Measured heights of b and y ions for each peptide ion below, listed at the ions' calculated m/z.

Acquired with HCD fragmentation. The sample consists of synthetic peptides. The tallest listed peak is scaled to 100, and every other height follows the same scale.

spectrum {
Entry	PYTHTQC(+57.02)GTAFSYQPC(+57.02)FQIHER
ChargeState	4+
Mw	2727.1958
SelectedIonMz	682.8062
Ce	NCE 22
m/e	INTENSITY %	assignment
364.67	3	b6++
473.20	6	b8++
523.72	16	b9++
537.92	10	y12+++
543.76	48	y8++
559.24	19	b10++
607.79	6	y9++
632.77	10	b11++
676.29	23	b12++
682.36	100	y5
689.32	13	y10++
732.84	26	y11++
806.37	45	y12++
821.85	16	b14++
823.37	10	y20+++
841.89	23	y13++
877.72	6	y21+++
892.41	6	y14++
920.93	6	y15++
1000.94	10	y16++
1086.51	35	y8
1117.47	6	b10
}

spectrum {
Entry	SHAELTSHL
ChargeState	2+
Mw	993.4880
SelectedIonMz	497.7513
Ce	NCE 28
m/e	INTENSITY %	assignment
132.10	1	y1
225.10	100	b2
269.16	24	y2
296.14	22	b3
356.19	9	y3
425.18	11	b4
432.20	20	b8++
454.24	30	y8++
457.24	11	y4
538.26	9	b5
570.32	12	y5
639.31	10	b6
699.37	18	y6
726.34	10	b7
770.40	94	y7
863.40	2	b8
}

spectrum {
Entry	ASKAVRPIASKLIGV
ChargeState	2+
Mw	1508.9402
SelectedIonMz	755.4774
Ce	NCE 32
m/e	INTENSITY %	assignment
159.08	1	b2
175.11	2	y2
287.17	3	b3
288.19	5	y3
358.21	4	b4
401.28	2	y4
447.78	2	b9++
457.28	2	b5
491.30	2	b10++
529.37	2	y5
555.34	49	b11++
611.89	100	b12++
612.40	45	y12++
613.38	9	b6
616.40	1	y6
668.43	63	b13++
676.44	2	y13++
696.94	15	b14++
823.51	10	b8
894.55	10	b9
981.58	8	b10
1053.68	2	y10
1109.68	17	b11
1152.75	1	y11
1222.76	9	b12
1223.78	7	y12
}

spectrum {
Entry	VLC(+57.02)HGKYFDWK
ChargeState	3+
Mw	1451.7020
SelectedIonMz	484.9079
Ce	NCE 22
m/e	INTENSITY %	assignment
147.11	4	y1
213.16	16	b2
333.19	61	y2
348.19	3	b6++
373.19	2	b3
379.68	4	y5++
429.72	4	b7++
448.22	2	y3
472.24	4	y7++
503.25	3	b8++
540.77	9	y8++
560.77	91	b9++
595.29	3	y4
620.78	100	y9++
653.81	4	b10++
677.32	66	y10++
695.37	2	b6
758.35	5	y5
943.47	2	y7
}

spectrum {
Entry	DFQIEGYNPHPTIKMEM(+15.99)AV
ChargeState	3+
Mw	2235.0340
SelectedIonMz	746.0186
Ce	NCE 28
m/e	INTENSITY %	assignment
118.09	8	y1
189.12	6	y2
263.10	58	b2
336.16	11	y3
391.16	94	b3
465.20	3	y4
504.25	17	b4
518.26	3	y9++
586.79	20	y10++
596.24	5	y5
633.29	6	b5
635.32	29	y11++
692.34	17	y12++
773.87	12	y13++
802.38	82	y14++
837.42	3	y7
866.91	100	y15++
923.45	80	y16++
938.47	6	y8
987.48	11	y17++
1035.52	45	y9
1269.63	11	y11
}

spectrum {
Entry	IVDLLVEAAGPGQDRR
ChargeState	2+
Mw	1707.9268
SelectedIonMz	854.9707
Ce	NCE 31
m/e	INTENSITY %	assignment
175.12	24	y1
213.16	4	b2
328.19	32	b3
331.22	71	y2
441.27	30	b4
464.24	24	y9++
528.76	8	y10++
554.35	17	b5
578.30	5	y11++
653.42	3	b6
691.38	100	y13++
728.38	4	y6
748.89	14	y14++
782.47	5	b7
785.40	5	y7
798.43	5	y15++
853.50	9	b8
856.44	4	y8
924.54	4	b9
927.48	16	y9
981.56	5	b10
1056.52	4	y10
1155.59	5	y11
1268.67	5	y12
}

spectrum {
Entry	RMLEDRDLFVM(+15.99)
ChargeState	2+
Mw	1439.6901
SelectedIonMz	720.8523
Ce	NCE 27
m/e	INTENSITY %	assignment
166.05	42	y1
265.12	25	y2
458.72	100	b7++
515.26	8	b8++
525.27	17	y4
530.28	33	b4
588.80	42	b9++
638.33	100	b10++
645.30	67	b5
796.40	42	y6
911.43	25	y7
916.43	17	b7
1284.60	17	y10
}

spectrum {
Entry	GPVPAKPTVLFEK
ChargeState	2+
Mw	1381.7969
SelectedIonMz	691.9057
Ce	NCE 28
m/e	INTENSITY %	assignment
147.11	7	y1
155.08	31	b2
254.15	12	b3
276.16	6	y2
351.20	1	b4
422.24	2	b5
423.22	6	y3
481.29	5	y8++
536.31	4	y4
565.33	100	y10++
614.87	2	y11++
833.48	29	y7
847.50	3	b9
960.59	7	b10
961.57	6	y8
1032.61	6	y9
1107.66	5	b11
1129.66	52	y10
1228.73	5	y11
1236.70	6	b12
}

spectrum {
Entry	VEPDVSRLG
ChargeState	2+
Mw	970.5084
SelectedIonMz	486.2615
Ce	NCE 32
m/e	INTENSITY %	assignment
229.12	22	b2
345.22	2	y3
372.21	96	y7++
432.26	22	y4
531.32	48	y5
646.35	58	y6
743.40	100	y7
872.45	2	y8
}

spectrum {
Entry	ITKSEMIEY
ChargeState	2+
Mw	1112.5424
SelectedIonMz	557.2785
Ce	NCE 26
m/e	INTENSITY %	assignment
182.08	100	y1
215.14	17	b2
311.12	14	y2
345.68	4	b6++
402.22	4	b7++
424.21	6	y3
466.74	11	b8++
559.31	8	b5
690.35	48	b6
803.43	74	b7
932.48	38	b8
1000.47	17	y8
}